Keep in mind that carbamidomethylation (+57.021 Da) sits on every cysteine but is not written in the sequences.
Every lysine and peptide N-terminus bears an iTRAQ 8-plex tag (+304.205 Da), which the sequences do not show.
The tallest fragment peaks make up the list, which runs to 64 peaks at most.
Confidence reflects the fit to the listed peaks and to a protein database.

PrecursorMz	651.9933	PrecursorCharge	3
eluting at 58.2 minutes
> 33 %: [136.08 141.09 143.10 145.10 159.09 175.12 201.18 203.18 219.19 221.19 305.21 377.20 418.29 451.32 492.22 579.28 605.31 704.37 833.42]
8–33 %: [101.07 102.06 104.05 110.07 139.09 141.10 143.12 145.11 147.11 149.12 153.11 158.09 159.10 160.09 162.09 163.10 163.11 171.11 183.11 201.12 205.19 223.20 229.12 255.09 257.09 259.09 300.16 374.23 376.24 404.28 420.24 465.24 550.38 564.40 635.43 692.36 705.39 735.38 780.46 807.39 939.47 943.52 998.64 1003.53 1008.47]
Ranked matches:
1. CNLDGSGLEVIDAMR 99%
Mods: only the fixed ones
Chemical formula: C73[13C]7H136N23[15N]O28S2
Theoretical neutral mass: 1952.9603 Da
Precursor error: -1.1 ppm
From protein: Prolow-density lipoprotein receptor-related protein 1 (LRP1, Q07954)
Organism: Homo sapiens
Measured neutral mass: 1952.958 Da
Labelled peaks:
y1 +R	175.12
y3 +AM	377.20
y4 +D	492.22
y5 +I	605.31
y6 +V	704.37
y7 +E	833.42
y9 +GL	1003.53
b1 +C	465.24
b2 +N	579.28
b3 +L	692.36
b4 +D	807.39
b7 +GSG	1008.47
y1-17	158.09
int GLE	300.16
imm(E)	102.06
imm(M)	104.05

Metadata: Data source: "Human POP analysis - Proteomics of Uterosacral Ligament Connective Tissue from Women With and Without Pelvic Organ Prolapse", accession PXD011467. Species of origin: Homo sapiens. Conditions of this sample: material: uterosacral ligament connective tissue. Protein digestion was performed with trypsin. Instrument used: Q Exactive.